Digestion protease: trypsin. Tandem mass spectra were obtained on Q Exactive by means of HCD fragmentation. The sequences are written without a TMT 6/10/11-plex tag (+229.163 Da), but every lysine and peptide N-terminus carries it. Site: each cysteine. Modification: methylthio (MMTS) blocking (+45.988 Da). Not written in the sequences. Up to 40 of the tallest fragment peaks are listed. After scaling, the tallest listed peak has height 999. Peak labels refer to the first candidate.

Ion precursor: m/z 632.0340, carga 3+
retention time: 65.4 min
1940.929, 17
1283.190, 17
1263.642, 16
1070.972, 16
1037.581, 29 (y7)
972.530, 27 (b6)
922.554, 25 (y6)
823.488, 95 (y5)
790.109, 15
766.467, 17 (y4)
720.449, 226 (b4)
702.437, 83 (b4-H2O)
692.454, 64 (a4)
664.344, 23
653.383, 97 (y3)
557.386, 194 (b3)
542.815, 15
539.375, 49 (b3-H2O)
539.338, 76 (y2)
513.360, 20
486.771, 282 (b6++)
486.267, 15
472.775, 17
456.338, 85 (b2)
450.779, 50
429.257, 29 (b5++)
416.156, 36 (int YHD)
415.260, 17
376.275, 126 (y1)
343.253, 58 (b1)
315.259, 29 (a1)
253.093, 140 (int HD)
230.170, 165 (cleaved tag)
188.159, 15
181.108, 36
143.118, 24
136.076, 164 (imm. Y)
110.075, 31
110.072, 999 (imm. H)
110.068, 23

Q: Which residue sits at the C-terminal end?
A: K, lysine.

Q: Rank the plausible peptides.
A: ILTYHDVGLNYK
Est. probability: 99%

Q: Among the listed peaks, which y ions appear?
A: y1, y2, y3, y4, y5, y6 and y7.

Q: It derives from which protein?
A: Protein NDRG2 (NDRG2, A0A5F9CRD1), residues 134 to 145.

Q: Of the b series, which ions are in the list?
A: b1, b2, b3, b4, b5 and b6.

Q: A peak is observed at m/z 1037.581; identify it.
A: m/z 1037.581 represents y7, namely the last 7 residues (DVGLNYK), charge 1+.